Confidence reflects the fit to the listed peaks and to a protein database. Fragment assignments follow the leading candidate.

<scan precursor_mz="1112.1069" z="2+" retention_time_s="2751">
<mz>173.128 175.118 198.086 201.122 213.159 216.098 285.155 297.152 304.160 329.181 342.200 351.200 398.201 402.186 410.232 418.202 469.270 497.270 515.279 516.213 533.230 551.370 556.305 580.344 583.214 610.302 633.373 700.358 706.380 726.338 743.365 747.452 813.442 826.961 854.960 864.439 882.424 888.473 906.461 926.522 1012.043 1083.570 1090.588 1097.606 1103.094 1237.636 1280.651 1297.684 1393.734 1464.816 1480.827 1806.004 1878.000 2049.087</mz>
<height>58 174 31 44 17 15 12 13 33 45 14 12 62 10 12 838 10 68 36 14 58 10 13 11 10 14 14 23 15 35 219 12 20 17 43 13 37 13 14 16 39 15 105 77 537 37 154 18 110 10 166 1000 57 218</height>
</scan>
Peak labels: 175.12 y1 +R | 304.16 y2 +E | 418.20 y3 +N | 533.23 y4 +D | 743.37 y6 +PL | 1297.68 y11 | 854.96 y15^2 | 1012.04 y18^2 +QSV | 201.12 b2 +SL | 329.18 b3 +Q | 515.28 b5 +SV | 700.36 b7 +GQ | 813.44 b8 +I | 926.52 b9 +I | 1806.00 b17 | 2049.09 b19 +NE | 726.34 y6-17 | 1280.65 y11-17 | 1393.73 y12-17 | 1878.00 y17-17 | 398.20 b4-18 | 497.27 b5-18 | 173.13 a2 | 1103.09 parent-18^2 | 198.09 internal-QS-18 | 213.16 internal-VL | 216.10 internal-QS | 285.16 internal-VGQ | 342.20 internal-EVL
Sequence: SLQSVGQIIGEVLRPLDNER - high
Mods: none
Molecular formula: C95H163N29O32
Calculated monoisotopic mass: 2222.2019 Da
Mass error: -1.2 ppm
Explained intensity: 86%
Residues whose order the peaks leave open: S1-L2, S4-V5, G6-Q7, G10-R14, P15-L16

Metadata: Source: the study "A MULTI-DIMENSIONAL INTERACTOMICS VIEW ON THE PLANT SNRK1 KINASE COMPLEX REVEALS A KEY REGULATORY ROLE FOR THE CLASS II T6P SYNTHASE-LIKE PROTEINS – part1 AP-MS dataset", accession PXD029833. The sample is from Arabidopsis thaliana. Protease for the digest: trypsin.